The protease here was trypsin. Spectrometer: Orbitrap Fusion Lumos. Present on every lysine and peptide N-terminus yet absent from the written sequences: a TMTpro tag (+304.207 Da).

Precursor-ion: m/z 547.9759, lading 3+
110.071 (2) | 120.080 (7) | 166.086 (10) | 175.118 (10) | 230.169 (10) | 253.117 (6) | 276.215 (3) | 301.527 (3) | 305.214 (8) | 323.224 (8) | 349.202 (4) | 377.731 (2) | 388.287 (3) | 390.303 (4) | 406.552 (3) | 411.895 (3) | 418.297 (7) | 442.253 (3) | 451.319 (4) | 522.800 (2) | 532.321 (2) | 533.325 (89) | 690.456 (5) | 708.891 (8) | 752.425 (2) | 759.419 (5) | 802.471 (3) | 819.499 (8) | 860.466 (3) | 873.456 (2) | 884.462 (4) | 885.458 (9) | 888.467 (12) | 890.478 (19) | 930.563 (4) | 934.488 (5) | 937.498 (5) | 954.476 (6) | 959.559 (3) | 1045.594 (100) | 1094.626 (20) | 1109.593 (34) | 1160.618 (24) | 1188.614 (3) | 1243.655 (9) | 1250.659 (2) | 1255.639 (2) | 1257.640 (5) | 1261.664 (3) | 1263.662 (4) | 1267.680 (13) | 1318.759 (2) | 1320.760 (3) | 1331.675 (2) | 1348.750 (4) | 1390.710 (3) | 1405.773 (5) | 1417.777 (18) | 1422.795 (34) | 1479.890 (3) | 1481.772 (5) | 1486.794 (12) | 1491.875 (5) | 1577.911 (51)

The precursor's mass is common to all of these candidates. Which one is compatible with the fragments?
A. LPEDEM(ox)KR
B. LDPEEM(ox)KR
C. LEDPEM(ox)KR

(B)

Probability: 0.98
Peak annotations: {"175.118": "y1", "305.214": "cleaved tag", "377.731": "y3++", "390.303": "a1", "418.297": "b1", "442.253": "y4++", "533.325": "b2", "690.456": "y3-CH4SO", "759.419": "b4", "819.499": "y4-CH4SO", "860.466": "a5", "888.467": "b5", "1045.594": "y6-CH4SO", "1109.593": "y6", "1160.618": "y7-CH4SO"}